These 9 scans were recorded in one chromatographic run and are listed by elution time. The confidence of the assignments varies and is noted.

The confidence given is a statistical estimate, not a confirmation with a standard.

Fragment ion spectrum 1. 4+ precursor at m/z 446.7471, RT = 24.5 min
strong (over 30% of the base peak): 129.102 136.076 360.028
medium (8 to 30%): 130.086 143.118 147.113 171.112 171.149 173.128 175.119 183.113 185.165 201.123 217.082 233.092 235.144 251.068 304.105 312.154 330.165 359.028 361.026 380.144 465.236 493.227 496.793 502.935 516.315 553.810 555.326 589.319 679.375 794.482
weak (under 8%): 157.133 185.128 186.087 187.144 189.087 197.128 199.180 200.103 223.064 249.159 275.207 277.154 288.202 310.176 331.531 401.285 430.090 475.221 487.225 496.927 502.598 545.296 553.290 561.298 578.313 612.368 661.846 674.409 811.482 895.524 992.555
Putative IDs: {"LSEYLANPTLDKYKK with an M+1 precursor": "secure"}
Matched intensity: 46%
Observed mass: 1782.959 Da (M+1 peak)
Peak labels: 129.102 [y1-H2O], 136.076 [immonium Y], 147.113 [y1], 496.793 [y8++], 130.086 [y1-NH3], 201.123 [b2], 493.227 [b4], 173.128 [a2], 330.165 [b3], 553.810 [y9++], 465.236 [a4], 380.144 [internal-SEY], 312.154 [b3-H2O], 183.113 [b2-H2O], 794.482 [y6], 545.296 [y9-NH3++], 895.524 [y7], 275.207 [y2], 475.221 [b4-H2O], 331.531 [y8+++]

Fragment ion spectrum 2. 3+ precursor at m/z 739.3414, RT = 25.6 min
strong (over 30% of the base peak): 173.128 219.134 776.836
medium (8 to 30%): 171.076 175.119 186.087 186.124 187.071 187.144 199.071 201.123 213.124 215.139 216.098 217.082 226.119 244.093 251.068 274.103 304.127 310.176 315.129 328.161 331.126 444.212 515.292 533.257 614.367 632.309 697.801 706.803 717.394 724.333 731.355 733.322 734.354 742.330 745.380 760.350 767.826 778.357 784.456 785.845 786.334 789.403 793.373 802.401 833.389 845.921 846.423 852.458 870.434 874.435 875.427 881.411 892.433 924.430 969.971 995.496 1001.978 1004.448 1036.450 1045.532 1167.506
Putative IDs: {"AAANGM(+15.99)ASKGEYTGSASIAGGESL": "probable"}
Precursor mass error: -1.8 ppm
Matched intensity: 41%
Observed mass: 2215.002 Da
Peak labels: 219.134 [y2], 776.836 [b17-H2O++], 201.123 [y2-H2O], 244.093 [internal-GGE], 1167.506 [b12], 733.322 [b16-H2O++], 1004.448 [b11], 186.087 [internal-AGG], 315.129 [internal-AGGE], 331.126 [internal-GGES], 216.098 [internal-GSA], 444.212 [y5-H2O], 785.845 [b17++], 697.801 [b15-H2O++], 328.161 [b4], 706.803 [b15++], 533.257 [y6], 186.124 [a3], 742.330 [b16++], 833.389 [b18-H2O++], 274.103 [internal-GES]

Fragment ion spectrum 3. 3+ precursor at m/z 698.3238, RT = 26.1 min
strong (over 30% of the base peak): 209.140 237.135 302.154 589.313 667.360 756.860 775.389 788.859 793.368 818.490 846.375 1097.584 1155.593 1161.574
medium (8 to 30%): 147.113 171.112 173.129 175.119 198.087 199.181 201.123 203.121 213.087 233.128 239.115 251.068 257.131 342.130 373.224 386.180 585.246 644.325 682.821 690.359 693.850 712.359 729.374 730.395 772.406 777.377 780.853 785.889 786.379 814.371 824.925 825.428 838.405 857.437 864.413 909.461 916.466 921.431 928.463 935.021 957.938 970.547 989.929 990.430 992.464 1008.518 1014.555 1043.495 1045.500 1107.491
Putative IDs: {"LGMVDPDEKDAQGM[+15.9949]PLTCR with an M+1 precursor": "probable"}
Observed mass: 2091.950 Da (M+1 peak)
Peak labels: 788.859 [y14++], 589.313 [y5], 756.860 [y14-CH4SO++], 302.154 [b3], 793.368 [y7], 846.375 [y15++], 175.119 [y1], 729.374 [y7-CH4SO], 990.430 [y18++ isotope], 1043.495 [y10-CH4SO], 1107.491 [y10], 171.112 [b2], 928.463 [y9-CH4SO], 814.371 [y15-CH4SO++], 957.938 [y18-CH4SO++], 992.464 [y9], 342.130 [internal-PDE], 682.821 [y12++], 921.431 [y8], 989.929 [y18++]

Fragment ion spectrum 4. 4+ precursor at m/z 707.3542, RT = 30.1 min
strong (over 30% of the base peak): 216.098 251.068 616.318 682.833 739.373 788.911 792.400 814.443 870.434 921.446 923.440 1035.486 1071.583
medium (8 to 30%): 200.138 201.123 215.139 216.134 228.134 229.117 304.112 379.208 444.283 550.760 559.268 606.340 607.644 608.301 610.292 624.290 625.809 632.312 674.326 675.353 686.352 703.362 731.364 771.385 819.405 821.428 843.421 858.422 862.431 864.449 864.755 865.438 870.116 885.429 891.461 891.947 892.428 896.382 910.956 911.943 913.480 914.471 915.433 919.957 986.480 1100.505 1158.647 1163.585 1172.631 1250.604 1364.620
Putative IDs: {"SQM(+15.99)LRPEQNFVLNSKNEGENLGFR with an M+3 precursor": "probable", "SQMLRP(+15.99)EQNFVLNSKNEGENLGFR with an M+3 precursor": "outside chance"}
The doubt is over which residue is modified.
Matched intensity: 45%
Observed mass: 2825.388 Da (M+3 peak)
Peak labels for the leading candidate: 1035.486 [y9], 739.373 [y13++], 792.400 [y7], 921.446 [y8], 216.098 [b2], 788.911 [y14++], 682.833 [y12++], 379.208 [y3], 910.956 [y16-NH3++], 632.312 [b5], 624.290 [b10++], 228.134 [internal-LN], 606.340 [y5], 1250.604 [y11], 862.431 [y15++], 870.116 [y22+++], 625.809 [y11++], 1100.505 [b9], 731.364 [y19+++], 550.760 [b9++], 216.134 [internal-SK], 674.326 [y12-NH3++], 858.422 [b7], 1163.585 [y10], 200.138 [internal-LN-CO], 986.480 [b8]

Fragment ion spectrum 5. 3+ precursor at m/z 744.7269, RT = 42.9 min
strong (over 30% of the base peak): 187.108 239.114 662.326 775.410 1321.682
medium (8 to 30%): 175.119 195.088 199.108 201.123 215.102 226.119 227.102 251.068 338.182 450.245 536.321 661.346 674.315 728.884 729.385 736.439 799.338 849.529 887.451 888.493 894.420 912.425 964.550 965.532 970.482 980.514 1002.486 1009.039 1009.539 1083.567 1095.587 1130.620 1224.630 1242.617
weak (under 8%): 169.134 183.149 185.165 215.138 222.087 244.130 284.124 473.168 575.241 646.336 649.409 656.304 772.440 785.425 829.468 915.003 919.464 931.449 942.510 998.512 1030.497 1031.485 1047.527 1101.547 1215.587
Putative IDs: {"DVSTGDLKDAVNKLIPDAFGR with an M+1 precursor": "secure"}
Matched intensity: 45%
Observed mass: 2231.159 Da (M+1 peak)
Peak labels: 662.326 [y6], 187.108 [a2], 775.410 [y7], 888.493 [y8], 1009.539 [y19++ isotope], 450.245 [y4], 215.102 [b2], 1009.039 [y19++], 175.119 [y1], 965.532 [y18++], 1130.620 [y10], 729.385 [b14++ isotope], 728.884 [b14++], 1002.486 [b10], 575.241 [b6], 915.003 [y17++], 1215.587 [b12], 785.425 [b15++], 931.449 [b9], 284.124 [b3-H2O], 1101.547 [b11], 244.130 [internal-KD], 772.440 [y14++]

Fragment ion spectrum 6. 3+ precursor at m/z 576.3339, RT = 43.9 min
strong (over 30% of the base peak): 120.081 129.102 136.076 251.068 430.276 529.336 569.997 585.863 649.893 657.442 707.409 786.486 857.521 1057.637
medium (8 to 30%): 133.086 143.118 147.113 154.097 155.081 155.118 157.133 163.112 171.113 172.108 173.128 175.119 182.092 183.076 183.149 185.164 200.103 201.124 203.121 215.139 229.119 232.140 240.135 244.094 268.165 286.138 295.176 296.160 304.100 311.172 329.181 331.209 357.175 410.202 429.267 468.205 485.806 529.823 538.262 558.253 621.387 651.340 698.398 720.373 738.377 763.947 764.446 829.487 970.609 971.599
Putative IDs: {"QALDGAISLAEKVVVGR with an M+1 precursor": "secure"}
Matched intensity: 58%
Observed mass: 1725.980 Da (M+1 peak)
Peak labels: 857.521 [y8], 1057.637 [y10], 707.409 [y14++], 649.893 [y13++], 786.486 [y7], 430.276 [y4], 569.997 [p-H2O+++], 585.863 [y11++], 657.442 [y6], 172.108 [a2], 201.124 [internal-IS], 200.103 [b2], 244.094 [internal-DGA], 970.609 [y9], 175.119 [y1], 182.092 [b2-H2O], 286.138 [internal-LDG], 764.446 [y15++ isotope], 738.377 [b8-H2O], 538.262 [b6-H2O], 763.947 [y15++], 229.119 [internal-LD], 296.160 [b3-NH3], 331.209 [y3], 410.202 [b4-H2O], 357.175 [internal-ALDG], 173.128 [internal-IS-CO], 621.387 [y12++], 429.267 [y8++], 311.172 [internal-AEK-H2O], 329.181 [internal-AEK], 651.340 [b7-H2O], 468.205 [b5-NH3], 485.806 [y9++], 232.140 [y2], 295.176 [b3-H2O], 183.076 [b2-NH3], 698.398 [b14++]

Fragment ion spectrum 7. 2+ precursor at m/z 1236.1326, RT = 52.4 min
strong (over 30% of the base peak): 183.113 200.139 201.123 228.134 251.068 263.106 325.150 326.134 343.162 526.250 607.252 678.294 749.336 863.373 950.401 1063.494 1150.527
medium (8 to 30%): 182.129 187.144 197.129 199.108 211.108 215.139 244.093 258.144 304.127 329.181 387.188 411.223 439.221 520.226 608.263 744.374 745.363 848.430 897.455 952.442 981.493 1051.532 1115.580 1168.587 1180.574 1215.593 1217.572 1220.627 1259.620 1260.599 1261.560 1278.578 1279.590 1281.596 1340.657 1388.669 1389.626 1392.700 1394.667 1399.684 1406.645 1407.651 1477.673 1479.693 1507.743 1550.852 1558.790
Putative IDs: {"NHGESAHEDRRVPSLQTLPEAK": "outside chance"}
Observed mass: 2470.251 Da
Peak labels: 200.139 [y2-H2O], 201.123 [y2-NH3], 1388.669 [b12], 329.181 [y3-H2O]

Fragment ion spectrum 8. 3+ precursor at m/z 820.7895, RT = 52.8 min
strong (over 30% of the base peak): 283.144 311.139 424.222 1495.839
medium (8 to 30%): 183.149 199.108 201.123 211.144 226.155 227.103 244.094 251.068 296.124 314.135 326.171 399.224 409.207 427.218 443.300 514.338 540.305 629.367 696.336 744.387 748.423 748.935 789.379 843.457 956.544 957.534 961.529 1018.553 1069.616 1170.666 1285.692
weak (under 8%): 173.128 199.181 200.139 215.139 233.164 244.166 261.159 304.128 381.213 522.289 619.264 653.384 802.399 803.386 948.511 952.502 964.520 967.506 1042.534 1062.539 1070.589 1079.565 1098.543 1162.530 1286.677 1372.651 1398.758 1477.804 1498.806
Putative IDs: {"YFILPESLPLDTLLVDDAPKAK with an M+2 precursor": "secure"}
Matched intensity: 71%
Observed mass: 2459.347 Da (M+2 peak)
Peak labels: 311.139 [b2], 1495.839 [y14], 283.144 [a2], 424.222 [b3], 314.135 [internal-PES], 961.529 [y18++], 744.387 [y7], 427.218 [internal-LPES], 843.457 [y8], 956.544 [y9], 227.103 [internal-PE], 443.300 [y4], 748.423 [y14++], 183.149 [internal-LP-CO], 514.338 [y5], 1170.666 [y11], 629.367 [y6], 201.123 [y2-NH3], 540.305 [internal-PLDTL], 1285.692 [y12], 226.155 [internal-PK], 199.108 [internal-PE-CO], 296.124 [internal-PES-H2O], 326.171 [internal-PLD], 1069.616 [y10], 211.144 [internal-LP], 261.159 [internal-FI], 1477.804 [y14-H2O], 653.384 [internal-PLDTLL], 200.139 [y2-H2O], 215.139 [internal-TL], 1398.758 [y13], 233.164 [internal-FI-CO]

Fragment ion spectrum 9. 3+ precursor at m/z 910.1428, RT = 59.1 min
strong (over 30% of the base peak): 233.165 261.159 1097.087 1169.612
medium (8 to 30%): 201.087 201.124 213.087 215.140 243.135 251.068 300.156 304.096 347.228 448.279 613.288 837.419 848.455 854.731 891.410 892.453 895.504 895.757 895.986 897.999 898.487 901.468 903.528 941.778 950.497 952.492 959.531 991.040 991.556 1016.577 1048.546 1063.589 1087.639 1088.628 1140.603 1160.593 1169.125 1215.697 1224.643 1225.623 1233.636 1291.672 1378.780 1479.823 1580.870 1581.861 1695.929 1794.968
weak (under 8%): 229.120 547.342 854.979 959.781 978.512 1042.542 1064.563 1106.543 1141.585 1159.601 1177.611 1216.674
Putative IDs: {"FLEGSPDSVVDTTYKALNELVTSIK with an M+2 precursor": "secure"}
Matched intensity: 59%
Observed mass: 2727.407 Da (M+2 peak)
Peak labels: 233.165 [a2], 1097.087 [y20++], 261.159 [b2], 1233.636 [y23++], 1224.643 [y23-H2O++], 1169.125 [y22++], 1087.639 [y10], 448.279 [y4], 1695.929 [y15], 300.156 [internal-LEG], 243.135 [internal-LE], 991.040 [y18++], 215.140 [internal-LE-CO], 1794.968 [y16], 1140.603 [y21++], 903.528 [y8], 897.999 [y16++], 848.455 [y15++], 201.124 [internal-VT], 1160.593 [y22-NH3++], 1225.623 [b23-NH3++], 1581.861 [y14 isotope], 613.288 [b6-H2O], 1580.870 [y14], 213.087 [internal-PD], 1378.780 [y12], 1048.546 [y19++], 1479.823 [y13], 347.228 [y3], 547.342 [y5]

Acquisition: The sample originates from Pocillopora acuta. Sample conditions: material: whole larvae (pool of 10); time: planula larva. Proteins were subjected to digestion with trypsin. Instrument = Q Exactive HF; fragmentation = HCD.